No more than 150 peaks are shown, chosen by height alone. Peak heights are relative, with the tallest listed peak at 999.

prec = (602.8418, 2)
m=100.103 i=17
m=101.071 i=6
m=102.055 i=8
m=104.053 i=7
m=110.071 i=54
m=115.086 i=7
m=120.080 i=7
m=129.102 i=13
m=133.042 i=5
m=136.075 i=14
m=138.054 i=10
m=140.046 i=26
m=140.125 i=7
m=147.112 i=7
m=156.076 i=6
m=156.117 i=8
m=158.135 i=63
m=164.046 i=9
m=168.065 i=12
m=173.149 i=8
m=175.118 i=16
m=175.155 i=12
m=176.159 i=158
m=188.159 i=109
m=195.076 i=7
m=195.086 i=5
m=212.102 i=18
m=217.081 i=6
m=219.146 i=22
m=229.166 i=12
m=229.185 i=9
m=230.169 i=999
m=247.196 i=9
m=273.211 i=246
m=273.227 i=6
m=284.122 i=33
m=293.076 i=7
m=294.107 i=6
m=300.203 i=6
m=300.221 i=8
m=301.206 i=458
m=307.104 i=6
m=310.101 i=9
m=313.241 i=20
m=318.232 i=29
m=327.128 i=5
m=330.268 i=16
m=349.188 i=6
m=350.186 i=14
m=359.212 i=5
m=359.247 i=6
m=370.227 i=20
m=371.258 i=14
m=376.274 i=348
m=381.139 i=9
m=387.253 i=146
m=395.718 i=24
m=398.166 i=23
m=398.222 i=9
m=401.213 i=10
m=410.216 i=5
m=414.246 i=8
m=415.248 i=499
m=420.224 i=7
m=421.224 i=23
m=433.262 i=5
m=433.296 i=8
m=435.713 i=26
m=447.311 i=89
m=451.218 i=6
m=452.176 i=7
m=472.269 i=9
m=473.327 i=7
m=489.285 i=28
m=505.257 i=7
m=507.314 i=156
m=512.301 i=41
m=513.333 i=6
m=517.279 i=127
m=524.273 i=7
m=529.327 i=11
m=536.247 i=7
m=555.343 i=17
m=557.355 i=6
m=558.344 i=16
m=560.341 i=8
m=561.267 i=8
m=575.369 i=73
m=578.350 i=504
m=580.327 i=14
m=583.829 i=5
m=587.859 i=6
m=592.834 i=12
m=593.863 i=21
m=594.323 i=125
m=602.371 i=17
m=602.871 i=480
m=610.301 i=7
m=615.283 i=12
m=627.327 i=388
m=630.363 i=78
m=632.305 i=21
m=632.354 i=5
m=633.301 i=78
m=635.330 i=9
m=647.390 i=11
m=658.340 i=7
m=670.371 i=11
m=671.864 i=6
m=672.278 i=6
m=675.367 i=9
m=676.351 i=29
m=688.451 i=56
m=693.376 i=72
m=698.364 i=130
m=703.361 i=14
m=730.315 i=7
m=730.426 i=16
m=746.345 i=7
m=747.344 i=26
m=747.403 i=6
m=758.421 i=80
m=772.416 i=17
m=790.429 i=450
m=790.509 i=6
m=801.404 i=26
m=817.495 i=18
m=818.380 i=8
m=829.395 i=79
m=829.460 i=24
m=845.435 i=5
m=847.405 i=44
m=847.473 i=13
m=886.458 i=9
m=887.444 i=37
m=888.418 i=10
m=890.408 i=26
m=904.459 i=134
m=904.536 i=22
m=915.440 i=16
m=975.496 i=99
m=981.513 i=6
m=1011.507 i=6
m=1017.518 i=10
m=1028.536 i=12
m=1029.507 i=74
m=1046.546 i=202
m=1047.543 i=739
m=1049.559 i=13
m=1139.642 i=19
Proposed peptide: (+229.16)-ANPDAMK(+229.16) 0.99
Modifications: a TMT 6/10/11-plex tag on the N-terminus and a TMT 6/10/11-plex tag on K7
Chemical formula: C46[13C]8H91N11[15N]2O15S
Calculated monoisotopic mass: 1203.6687 Da
Mass error: +0.3 ppm
Share of listed intensity explained: 55%
Cleavages seen: 6 of 6
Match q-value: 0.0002
Protein match: Voltage-dependent calcium channel alpha-2/delta subunit conserved region domain-containing protein (NEMVEDRAFT_v1g199711, A7RNH2)
Position in protein: 561-567
Measured neutral mass: 1203.669 Da
Residues whose order the peaks leave open: none
Annotation:
230.169	intact tag
578.350	y3
415.248	b2
301.206	b1
790.429	y5
627.327	b4
376.274	y1
273.211	a1
507.314	y2
387.253	a2
698.364	b5
594.323	precursor-NH3(2+)
693.376	y4
512.301	b3
887.444	y6-NH3
284.122	internal PDA
676.351	y4-NH3
395.718	y5(2+)
398.166	internal NPDA
212.102	internal NP
772.416	y5-H2O
670.371	a5
398.222	b2-NH3
886.458	y6-H2O
675.367	y4-H2O
560.341	y3-H2O
610.301	b4-NH3
104.053	imm M
359.247	y1-NH3
327.128	internal NPD

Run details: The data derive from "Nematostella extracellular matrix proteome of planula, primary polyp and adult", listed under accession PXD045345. Biological source: Nematostella vectensis. The sample: material: decellularized mesoglea (extracellular matrix). The proteins were cleaved with trypsin. The spectra were recorded on Q Exactive.